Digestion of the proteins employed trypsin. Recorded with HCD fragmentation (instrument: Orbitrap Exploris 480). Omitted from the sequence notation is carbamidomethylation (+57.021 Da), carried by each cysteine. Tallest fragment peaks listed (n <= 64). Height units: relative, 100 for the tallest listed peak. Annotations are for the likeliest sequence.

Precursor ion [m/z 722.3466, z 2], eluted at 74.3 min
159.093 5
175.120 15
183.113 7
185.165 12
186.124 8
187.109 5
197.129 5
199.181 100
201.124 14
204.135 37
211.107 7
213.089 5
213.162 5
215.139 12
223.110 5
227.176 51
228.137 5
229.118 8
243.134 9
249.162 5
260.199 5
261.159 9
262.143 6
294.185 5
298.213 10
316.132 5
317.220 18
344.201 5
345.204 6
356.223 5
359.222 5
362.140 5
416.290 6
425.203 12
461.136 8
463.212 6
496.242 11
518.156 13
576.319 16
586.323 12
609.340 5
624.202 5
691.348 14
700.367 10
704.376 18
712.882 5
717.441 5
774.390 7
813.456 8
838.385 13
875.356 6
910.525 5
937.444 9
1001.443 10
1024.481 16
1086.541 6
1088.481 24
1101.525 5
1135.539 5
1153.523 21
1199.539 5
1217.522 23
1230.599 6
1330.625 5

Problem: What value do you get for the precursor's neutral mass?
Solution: Subtract 1.00728 from the m/z and multiply the result by 2: 1442.679 Da.

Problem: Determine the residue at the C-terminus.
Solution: Residue: lysine (K).

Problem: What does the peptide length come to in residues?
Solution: 12 amino acid residues.

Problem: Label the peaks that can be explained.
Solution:
y2: 204.135
y3: 317.220
y4: 416.290
y5: 576.319
y6: 691.348
y7: 838.385
y8: 1001.443
y9: 1088.481
y10: 1217.522
b2: 227.176
b3: 356.223
y2-H2O: 186.124
y2-NH3: 187.109
y7-CH4SO: 774.390
y8-CH4SO: 937.444
y9-CH4SO: 1024.481
y10-CH4SO: 1153.523
a2: 199.181
internal-VL-CO: 185.165
internal-VL: 213.162
internal-LE-CO: 215.139
internal-LE: 243.134

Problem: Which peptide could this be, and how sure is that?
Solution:
* LLESYM[+15.9949]DCVLGK (prob. 0.99)

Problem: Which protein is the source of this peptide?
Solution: Chemosensory protein 4 (692606, Q8MMK7), residues 38 to 49; number of other genes with the same peptide: 21.

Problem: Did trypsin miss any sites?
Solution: No site was missed.

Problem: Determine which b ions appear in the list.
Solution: b2 and b3.

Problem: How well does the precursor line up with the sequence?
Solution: Against the calculated m/z of 722.3465, the error is +0.1 ppm.